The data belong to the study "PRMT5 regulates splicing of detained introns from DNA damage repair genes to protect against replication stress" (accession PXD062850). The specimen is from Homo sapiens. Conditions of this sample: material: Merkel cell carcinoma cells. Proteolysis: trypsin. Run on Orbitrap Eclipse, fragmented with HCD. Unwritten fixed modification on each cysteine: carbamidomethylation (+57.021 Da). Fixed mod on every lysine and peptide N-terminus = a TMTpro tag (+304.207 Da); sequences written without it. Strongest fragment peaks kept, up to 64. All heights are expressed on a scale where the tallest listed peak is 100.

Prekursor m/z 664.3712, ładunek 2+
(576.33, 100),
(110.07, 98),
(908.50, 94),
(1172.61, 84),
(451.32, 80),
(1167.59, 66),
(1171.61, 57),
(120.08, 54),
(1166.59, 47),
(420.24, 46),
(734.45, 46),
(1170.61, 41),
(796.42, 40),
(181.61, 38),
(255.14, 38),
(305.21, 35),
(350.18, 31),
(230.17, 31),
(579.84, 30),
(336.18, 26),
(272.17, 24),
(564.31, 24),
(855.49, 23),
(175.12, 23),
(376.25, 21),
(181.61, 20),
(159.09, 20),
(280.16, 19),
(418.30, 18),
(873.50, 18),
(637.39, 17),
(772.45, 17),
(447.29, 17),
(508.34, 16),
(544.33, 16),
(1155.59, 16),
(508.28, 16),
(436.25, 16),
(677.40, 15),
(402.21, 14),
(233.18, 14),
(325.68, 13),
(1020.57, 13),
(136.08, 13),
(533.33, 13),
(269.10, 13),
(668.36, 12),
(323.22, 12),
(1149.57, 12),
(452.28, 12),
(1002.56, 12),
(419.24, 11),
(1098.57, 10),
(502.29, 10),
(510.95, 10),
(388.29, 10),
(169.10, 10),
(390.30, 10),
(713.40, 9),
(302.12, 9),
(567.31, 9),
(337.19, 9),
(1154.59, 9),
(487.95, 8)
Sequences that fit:
#1 DFTQLFPR	confident
Calculated mass: 1326.7257 Da
Precursor mass error: +1.6 ppm
Share of listed intensity explained: 23%
Neutral mass: 1326.728 Da
Order taken from the database: none
Fragment ions:
| m/z | ion |
|---|---|
| 120.08 | immonium F |
| 175.12 | y1 |
| 255.14 | y2-NH3 |
| 272.17 | y2 |
| 305.21 | cleaved tag |
| 402.21 | y3-NH3 |
| 419.24 | y3 |
| 420.24 | b1 |
| 567.31 | b2 |
| 668.36 | b3 |
| 796.42 | b4 |
| 908.50 | y7 |